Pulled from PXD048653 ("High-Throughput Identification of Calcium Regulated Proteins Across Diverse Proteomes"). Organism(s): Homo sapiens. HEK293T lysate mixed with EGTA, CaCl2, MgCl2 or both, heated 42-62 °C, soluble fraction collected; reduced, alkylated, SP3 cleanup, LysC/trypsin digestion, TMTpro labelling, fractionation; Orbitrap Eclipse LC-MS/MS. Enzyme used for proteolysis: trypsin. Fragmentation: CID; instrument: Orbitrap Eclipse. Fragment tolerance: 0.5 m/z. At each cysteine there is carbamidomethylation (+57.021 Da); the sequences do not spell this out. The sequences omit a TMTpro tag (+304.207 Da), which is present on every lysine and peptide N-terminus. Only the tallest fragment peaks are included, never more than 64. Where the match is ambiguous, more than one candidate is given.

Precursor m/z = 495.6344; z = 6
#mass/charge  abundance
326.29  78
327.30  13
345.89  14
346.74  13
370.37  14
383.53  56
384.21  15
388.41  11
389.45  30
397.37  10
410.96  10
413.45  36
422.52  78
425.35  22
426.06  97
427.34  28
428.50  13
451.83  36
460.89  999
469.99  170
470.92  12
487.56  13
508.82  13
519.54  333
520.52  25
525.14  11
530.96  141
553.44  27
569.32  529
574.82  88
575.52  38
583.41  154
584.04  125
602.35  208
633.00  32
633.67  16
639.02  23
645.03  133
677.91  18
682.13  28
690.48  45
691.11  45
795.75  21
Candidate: LKPKPIDVQVITHHM(ox)QR, strong, 90%
Chemical formula: C115[13C]21H229N31[15N]6O33S
Theoretical neutral mass: 2967.7626 Da
Error: +0.1 ppm
Share of listed intensity explained: 73%
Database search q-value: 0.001
Protein's organism: Homo sapiens
Neutral mass: 2967.763 Da
Ion assignments:
b(2)++: 426.06
y(11)+++: 460.89
y(7)++: 469.99
y(8)++: 519.54
y(13)+++: 530.96
y(4)-H2O: 569.32
y(9)++: 583.41
b(8)+++: 602.35
y(10)++: 633.00
b(9)+++: 645.03